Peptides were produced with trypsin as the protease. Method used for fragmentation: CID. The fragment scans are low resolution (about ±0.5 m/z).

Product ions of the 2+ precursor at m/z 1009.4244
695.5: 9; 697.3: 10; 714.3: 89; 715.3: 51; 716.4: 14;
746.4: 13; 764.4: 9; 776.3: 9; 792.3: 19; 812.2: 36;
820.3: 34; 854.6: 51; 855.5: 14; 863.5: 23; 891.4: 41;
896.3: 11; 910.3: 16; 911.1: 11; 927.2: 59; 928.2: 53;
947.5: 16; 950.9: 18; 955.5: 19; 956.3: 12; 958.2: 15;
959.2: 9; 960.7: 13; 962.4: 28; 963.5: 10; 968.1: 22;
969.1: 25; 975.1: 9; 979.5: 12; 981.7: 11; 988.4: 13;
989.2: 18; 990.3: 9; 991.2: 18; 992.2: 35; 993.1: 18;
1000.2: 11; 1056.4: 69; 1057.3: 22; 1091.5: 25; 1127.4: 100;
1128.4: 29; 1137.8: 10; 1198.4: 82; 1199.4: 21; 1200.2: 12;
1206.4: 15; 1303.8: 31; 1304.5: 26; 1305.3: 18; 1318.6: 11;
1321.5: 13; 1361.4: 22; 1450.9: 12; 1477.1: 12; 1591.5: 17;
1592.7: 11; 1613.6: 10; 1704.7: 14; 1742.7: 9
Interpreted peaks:
y5	697.3
y6 +D	812.2
y7 +D	927.2
y8 +E	1056.4
y9 +A	1127.4
y10 +A	1198.4
y11 +Y	1361.4
y13 +DD	1591.5
y14 +L	1704.7
b7	820.3
b8 +A	891.4
b9 +A	962.4
b10 +E	1091.5
b11 +D	1206.4
b12 +D	1321.5
b14 +EY	1613.6
b15 +E	1742.7
a7	792.3
y7-17 or y15^2+	910.3
prec-18^2+	1000.2
b9 13C	963.5
y8 13C	1057.3
y9 13C	1128.4
y10 13C	1199.4
y13 13C	1592.7
Peptide candidates:
- VVDLDDYAAEDDEYEEK - very high
PTMs: none; Molecular formula: C86H124N18O38; Calculated monoisotopic mass: 2016.8324 Da; Matched intensity: 48%; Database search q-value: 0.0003; Observed mass: 2016.834 Da; Residues whose order the peaks leave open: V1-D3, E13-Y14, E16-K17